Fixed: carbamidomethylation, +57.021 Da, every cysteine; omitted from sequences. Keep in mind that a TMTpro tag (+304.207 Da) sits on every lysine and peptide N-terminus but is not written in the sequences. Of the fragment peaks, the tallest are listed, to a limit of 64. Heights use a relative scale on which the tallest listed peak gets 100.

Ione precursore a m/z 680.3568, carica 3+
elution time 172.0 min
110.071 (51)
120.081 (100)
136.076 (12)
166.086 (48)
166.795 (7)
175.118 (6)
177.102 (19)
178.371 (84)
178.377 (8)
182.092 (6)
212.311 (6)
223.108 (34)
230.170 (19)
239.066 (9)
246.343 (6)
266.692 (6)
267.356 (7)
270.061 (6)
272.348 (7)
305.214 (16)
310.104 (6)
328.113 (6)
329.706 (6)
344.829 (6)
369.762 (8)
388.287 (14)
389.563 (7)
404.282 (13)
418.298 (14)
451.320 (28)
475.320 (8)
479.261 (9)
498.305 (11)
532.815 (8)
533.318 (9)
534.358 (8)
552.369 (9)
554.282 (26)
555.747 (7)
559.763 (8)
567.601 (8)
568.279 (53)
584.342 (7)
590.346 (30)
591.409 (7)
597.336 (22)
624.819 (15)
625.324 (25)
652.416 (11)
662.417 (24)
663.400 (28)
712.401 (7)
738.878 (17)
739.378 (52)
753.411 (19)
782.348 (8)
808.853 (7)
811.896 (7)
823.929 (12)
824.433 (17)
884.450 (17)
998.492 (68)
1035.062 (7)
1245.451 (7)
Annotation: 166.086: y1 +F | 223.108: y2 +G | 404.282: b1 +V | 475.320: b2 +A | 590.346: b3 +D | 753.411: b4 +Y | 884.450: b5 +M | 998.492: b6 +N | 568.279: b7^2+ +H | 624.819: b8^2+ +L | 738.878: b10^2+ +ID | 823.929: b12^2+ +IG | 559.763: b7-17^2+ | 479.261: internal HLID | 110.071: H immonium | 120.081: F immonium | 136.076: Y immonium | 305.214: tag ion | 824.433: b12^2+ isotope
Best match: VADYMNHLIDIGVAGF
Conf.: secure
Mods: only the fixed ones | Elemental formula: C87[13C]7H144N20[15N]2O26S | Mass error: -1.6 ppm | Matched intensity: 48% | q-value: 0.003 | Observed mass: 2038.049 Da | Termini: one end was not made by the enzyme | Residues the ladder does not order: I9-D10, I11-G12, V13-A14

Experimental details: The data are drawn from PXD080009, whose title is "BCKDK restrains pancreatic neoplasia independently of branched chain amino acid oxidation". This one is from Mus musculus. The proteins had been digested by trypsin. Setup: Orbitrap Fusion Lumos, HCD.